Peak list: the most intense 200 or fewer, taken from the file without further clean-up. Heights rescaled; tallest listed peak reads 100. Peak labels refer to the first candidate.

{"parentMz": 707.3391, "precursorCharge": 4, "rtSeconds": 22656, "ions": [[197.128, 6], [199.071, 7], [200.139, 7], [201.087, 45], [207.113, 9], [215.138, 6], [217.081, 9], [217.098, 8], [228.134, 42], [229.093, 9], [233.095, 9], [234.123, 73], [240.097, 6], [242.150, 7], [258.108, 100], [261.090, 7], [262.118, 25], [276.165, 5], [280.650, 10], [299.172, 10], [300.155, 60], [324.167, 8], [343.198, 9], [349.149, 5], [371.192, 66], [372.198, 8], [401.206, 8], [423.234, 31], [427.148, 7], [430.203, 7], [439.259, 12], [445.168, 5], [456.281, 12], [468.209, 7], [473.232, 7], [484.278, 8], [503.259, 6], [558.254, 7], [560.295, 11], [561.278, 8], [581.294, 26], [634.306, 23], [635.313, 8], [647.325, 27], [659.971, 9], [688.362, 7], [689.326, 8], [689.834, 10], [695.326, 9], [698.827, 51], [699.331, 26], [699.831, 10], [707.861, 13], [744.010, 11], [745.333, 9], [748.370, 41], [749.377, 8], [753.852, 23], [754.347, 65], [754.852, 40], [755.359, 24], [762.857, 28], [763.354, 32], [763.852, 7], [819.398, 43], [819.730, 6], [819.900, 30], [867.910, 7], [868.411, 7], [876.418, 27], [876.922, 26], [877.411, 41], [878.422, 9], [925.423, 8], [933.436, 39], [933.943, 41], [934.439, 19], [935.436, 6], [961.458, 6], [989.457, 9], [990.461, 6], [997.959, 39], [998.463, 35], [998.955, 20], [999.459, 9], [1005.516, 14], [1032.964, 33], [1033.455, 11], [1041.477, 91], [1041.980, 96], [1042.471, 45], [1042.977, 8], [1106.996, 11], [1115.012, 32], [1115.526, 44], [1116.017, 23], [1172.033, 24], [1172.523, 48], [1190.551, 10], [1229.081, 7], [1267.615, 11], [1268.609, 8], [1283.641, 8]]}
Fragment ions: 276.165 y2 +TR | 423.234 y3 +F | 560.295 y4 +H | 280.650 y4++ | 647.325 y5 +S | 324.167 y5++ | 748.370 y6 +T | 877.411 y7 +E | 1005.516 y8 +K | 503.259 y8++ | 1267.615 y10 +FD | 634.306 y10++ | 698.827 y11++ +E | 762.857 y12++ +Q | 819.398 y13++ +L | 876.418 y14++ +N | 933.436 y15++ +N | 997.959 y16++ +E | 1041.477 y17++ +S | 1115.012 y18++ +F | 1172.033 y19++ +N | 300.155 b3 +LGE | 371.192 b4 +A | 484.278 b5 +L | 961.458 b9 | 430.203 y7-H2O++ | 753.852 y12-H2O++ | 754.347 y12-NH3++ | 867.910 y14-NH3++ | 989.457 y16-NH3++ | 1032.964 y17-NH3++ | 581.294 b6-NH3 | 1172.523 b11-NH3 | 343.198 a4 | 456.281 a5 | 199.071 int(SE-H2O) | 200.139 int(LN-CO) | 201.087 int(EA) | 217.081 int(SE) | 228.134 int(LN) | 229.093 int(NN) | 234.123 int(NF-CO) | 240.097 int(QE-H2O) | 242.150 int(LQ) | 258.108 int(QE) | 262.118 int(NF) | 299.172 int(ALN) | 349.149 int(NFS) | 445.168 int(SENN) | 372.198 b4 isotope | 699.331 y11++ isotope | 699.831 y11++ 2nd isotope | 749.377 y6 isotope | 754.852 y12-NH3++ isotope | 755.359 y12-NH3++ 2nd isotope | 763.354 y12++ isotope | 763.852 y12++ 2nd isotope | 819.900 y13++ isotope | 868.411 y14-NH3++ isotope | 876.922 y14++ isotope | 878.422 y7 isotope | 933.943 y15++ isotope | 934.439 y15++ 2nd isotope | 998.463 y16++ isotope | 1041.980 y17++ isotope | 1268.609 y10 isotope
Candidate sequences:
1. LGEALNFSENNLQEFDKETSHFTR	0.99
PTMs: none
Precursor mass error: +0.6 ppm
Explained intensity: 81%
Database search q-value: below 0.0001
Order not shown by the fragments: L1-E3, F15-D16, T23-R24

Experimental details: The sample was prepared from Trichoplax sp. H2. Recorded for this sample: material: whole animals. The protease used was trypsin. Tandem mass spectra were obtained on Q Exactive by means of HCD fragmentation.